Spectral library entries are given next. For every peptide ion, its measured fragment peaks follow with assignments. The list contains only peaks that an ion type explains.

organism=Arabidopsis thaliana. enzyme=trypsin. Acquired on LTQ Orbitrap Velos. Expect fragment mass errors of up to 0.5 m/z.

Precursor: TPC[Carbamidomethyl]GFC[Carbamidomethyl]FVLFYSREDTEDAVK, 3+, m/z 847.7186
317.4: 3 y3
575.4: 5 y10++
645.3: 4 y6-NH3
730.6: 12 y12++
782.0: 26 y19+++
787.2: 21 y13++
814.4: 100 y20+++
910.3: 15 y15++
940.2: 12 b15++
969.5: 8 b8
990.0: 17 y16++
990.9: 35 b16++
1063.3: 17 y17++
1082.3: 6 b9
1092.4: 59 y18++
1113.3: 11 b18++
1172.3: 53 y19++
Match probability: 0.99